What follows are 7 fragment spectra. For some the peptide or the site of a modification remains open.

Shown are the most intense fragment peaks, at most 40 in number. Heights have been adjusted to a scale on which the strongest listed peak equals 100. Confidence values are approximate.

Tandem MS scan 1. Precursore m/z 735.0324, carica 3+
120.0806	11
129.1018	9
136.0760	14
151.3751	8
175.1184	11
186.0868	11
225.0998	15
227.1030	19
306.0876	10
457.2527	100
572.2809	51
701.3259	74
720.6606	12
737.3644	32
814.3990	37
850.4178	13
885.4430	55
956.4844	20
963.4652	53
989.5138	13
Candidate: KTQMTFPEVGQAALEN[+0.9840]GPQR
Probability correct: 0.90
Annotated peaks: y1 = 175.12, y4 = 457.25, y5 = 572.28, y6 = 701.33, y7 = 814.40, y8 = 885.44, y9 = 956.48, b6 = 737.36, b8 = 963.47, GQ internal = 186.09, PE internal = 227.10, imm F = 120.08

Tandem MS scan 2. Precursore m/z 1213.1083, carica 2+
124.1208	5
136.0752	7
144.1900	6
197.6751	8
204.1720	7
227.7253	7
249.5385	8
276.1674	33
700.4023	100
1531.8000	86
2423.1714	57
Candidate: EEYQVDKPIYTEIDPLVDTR via the M+2 peak
Probability correct: 0.60
Annotated peaks: y2 = 276.17, y6 = 700.40, y13 = 1531.80, imm Y = 136.08

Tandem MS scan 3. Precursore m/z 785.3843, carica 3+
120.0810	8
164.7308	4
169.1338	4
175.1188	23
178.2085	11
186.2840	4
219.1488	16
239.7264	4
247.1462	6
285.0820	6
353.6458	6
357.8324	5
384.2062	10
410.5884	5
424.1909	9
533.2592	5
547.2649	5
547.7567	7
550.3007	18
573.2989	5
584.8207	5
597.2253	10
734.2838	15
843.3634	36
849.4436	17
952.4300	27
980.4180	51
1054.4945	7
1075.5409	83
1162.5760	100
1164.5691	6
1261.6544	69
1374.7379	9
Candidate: FVHSEN[+0.9840]QHLVSPEALDFLDR
Probability correct: 0.80
Alternatives: FVHSENQ[+0.9840]HLVSPEALDFLDR - 0.10
Annotated peaks (first sequence): y1 = 175.12, y4 = 550.30, y7 = 849.44, y9 = 1075.54, y10 = 1162.58, y11 = 1261.65, y12 = 1374.74, y18^2 = 1054.49, b2 = 247.15, b3 = 384.21, b7 = 843.36, b8 = 980.42, b9^2 = 547.26, a2 = 219.15, a8 = 952.43, imm F = 120.08

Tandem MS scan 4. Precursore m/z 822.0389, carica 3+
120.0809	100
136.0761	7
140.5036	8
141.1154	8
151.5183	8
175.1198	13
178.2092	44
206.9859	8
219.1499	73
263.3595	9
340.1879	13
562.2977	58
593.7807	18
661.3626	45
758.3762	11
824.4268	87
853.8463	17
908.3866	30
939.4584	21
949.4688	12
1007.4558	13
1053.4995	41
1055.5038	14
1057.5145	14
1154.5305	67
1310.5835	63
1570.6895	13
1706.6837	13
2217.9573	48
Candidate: FVDGLMIHSGD[-18.0106]PC[+57.0215]NDYVNTATR
Probability correct: 0.35
Annotated peaks: y1 = 175.12, y5 = 562.30, y6 = 661.36, y7 = 824.43, y8 = 939.46, y9 = 1053.50, y11 = 1310.58, y20 = 2217.96, b10 = 1057.51, b11 = 1154.53, a2 = 219.15, imm F = 120.08, imm Y = 136.08

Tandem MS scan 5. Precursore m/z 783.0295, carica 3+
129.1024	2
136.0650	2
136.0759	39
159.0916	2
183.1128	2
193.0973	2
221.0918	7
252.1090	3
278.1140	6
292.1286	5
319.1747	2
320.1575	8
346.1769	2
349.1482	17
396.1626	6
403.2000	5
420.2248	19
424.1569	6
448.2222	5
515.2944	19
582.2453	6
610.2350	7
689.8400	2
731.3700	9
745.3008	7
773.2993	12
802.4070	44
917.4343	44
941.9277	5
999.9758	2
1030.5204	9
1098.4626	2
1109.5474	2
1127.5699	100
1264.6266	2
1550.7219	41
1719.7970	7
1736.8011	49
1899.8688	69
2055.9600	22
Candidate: AGYGVYWGDNHPLN[+0.9840]ASEPVSGR
Probability correct: 0.99
Annotated peaks: y3 = 319.17, y5 = 515.29, y7 = 731.37, y8 = 802.41, y9 = 917.43, y10 = 1030.52, y11 = 1127.57, y12 = 1264.63, y13^2 = 689.84, y15 = 1550.72, y16 = 1736.80, y17 = 1899.87, y18^2 = 999.98, y19 = 2055.96, b3 = 292.13, b4 = 349.15, b5 = 448.22, y17-17^2 = 941.93, a5 = 420.22, GY-28 internal = 193.10, GY internal = 221.09, NH internal = 252.11, GYG internal = 278.11, GDNH internal = 424.16, imm Y = 136.08, imm W = 159.09

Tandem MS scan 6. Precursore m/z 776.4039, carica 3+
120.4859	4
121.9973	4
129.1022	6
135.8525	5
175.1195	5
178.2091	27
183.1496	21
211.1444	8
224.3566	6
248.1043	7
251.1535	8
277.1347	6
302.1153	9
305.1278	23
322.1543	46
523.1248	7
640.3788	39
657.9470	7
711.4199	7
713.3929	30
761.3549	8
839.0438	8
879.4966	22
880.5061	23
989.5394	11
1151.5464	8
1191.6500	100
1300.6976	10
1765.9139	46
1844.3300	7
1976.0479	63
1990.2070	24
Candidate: WYPLTETDKPQSPAAPAPSLR via the M+2 peak
Probability correct: 0.90
Annotated peaks: y1 = 175.12, y6 = 640.38, y7 = 711.42, y9 = 879.50, y12 = 1191.65, y17 = 1765.91, y19 = 1976.05, a2 = 322.15, PL-28 internal = 183.15, PL internal = 211.14, y9 isotope = 880.51

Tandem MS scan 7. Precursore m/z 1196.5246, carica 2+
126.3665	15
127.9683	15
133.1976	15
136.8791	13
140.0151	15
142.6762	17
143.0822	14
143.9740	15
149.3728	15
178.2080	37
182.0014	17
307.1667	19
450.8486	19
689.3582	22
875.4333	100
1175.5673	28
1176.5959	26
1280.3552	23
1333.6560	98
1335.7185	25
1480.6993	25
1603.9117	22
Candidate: VTDDDSDYFSANSVWLNASER via the M+1 peak
Probability correct: 0.90
Annotated peaks: y6 = 689.36, y7 = 875.43, y10 = 1175.57, y12 = 1333.66, y13 = 1480.70

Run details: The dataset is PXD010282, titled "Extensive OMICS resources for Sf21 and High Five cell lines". Species listed for the study: Spodoptera frugiperda and Trichoplusia ni. Peptides were generated by digestion with trypsin. These are deconvoluted peaks, so an ion of higher charge, the precursor included, can appear at its 1+ m/z.